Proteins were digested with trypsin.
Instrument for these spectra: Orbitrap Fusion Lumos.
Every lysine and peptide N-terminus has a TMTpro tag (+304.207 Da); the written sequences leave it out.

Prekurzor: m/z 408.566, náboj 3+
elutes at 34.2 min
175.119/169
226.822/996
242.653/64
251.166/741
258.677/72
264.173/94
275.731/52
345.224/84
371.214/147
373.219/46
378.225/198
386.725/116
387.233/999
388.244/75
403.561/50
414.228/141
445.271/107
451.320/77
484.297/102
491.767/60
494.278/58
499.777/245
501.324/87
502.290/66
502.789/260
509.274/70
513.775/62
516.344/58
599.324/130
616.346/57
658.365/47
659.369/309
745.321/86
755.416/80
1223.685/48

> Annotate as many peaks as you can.
mz,ion
175.119,y1 +R
388.244,y3 +GR
501.324,y4 +L
251.166,y4^2
616.346,y5 +D
386.725,y7^2 +GV
509.274,b2 +M(ox)G
371.214,y3-17
484.297,y4-17
242.653,y4-17^2
599.324,y5-17
755.416,y7-17
445.271,b2-64
659.369,b4-64
387.233,precursor-64^3
1223.685,precursor

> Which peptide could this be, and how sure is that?
M(ox)GVDLGRR
Probability: 0.99

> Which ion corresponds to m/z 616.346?
The peak at m/z 616.346 comes from y5, that is, the last 5 residues (DLGRR), charge 1+.

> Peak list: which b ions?
b2.

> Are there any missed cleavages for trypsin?
Total missed: 1 (after R7).

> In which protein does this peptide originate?
Pyruvate, phosphate dikinase (ppdK, Q6MNT6), residues 840 to 847.